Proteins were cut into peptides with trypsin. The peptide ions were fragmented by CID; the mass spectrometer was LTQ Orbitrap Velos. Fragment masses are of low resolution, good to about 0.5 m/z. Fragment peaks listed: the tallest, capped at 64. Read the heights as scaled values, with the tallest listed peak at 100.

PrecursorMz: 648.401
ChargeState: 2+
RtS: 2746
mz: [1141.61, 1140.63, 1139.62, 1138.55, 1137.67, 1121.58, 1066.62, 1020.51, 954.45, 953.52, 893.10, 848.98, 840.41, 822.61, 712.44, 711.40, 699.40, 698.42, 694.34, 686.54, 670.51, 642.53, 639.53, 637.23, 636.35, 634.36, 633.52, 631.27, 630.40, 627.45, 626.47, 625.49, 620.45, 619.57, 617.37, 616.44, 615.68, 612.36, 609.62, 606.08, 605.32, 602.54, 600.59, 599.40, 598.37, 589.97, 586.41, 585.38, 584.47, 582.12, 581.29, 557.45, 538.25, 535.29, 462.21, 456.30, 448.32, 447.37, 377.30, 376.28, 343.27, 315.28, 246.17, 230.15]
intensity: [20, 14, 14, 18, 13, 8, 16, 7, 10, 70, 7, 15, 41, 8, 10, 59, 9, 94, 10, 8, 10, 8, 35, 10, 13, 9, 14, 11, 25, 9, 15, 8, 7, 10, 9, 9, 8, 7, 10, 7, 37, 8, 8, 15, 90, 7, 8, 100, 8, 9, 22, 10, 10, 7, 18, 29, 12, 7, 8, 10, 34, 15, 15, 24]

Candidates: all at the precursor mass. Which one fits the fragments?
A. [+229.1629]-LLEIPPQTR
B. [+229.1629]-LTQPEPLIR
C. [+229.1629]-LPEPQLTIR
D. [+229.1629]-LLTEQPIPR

A
Counting the matched b and y ions gives 10 for A, 4 for B, 5 for C and 7 for D.

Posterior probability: 99%
Ions assigned: a1 (315.28) | b1 (343.27) | b2 (456.30) | a3 (557.45) | y5-NH3 (581.29) | y5-NH3 isotope (582.12) | b3 (585.38) | b3 isotope (586.41) | y5 (598.37) | y5 isotope (599.40) | p-H2O++ (639.53) | y6-NH3 (694.34) | b4 (698.42) | b4 isotope (699.40) | y6 (711.40) | y6 isotope (712.44) | y7 (840.41) | y8 (953.52) | y8 isotope (954.45) | b7 (1020.51) | b8 (1121.58)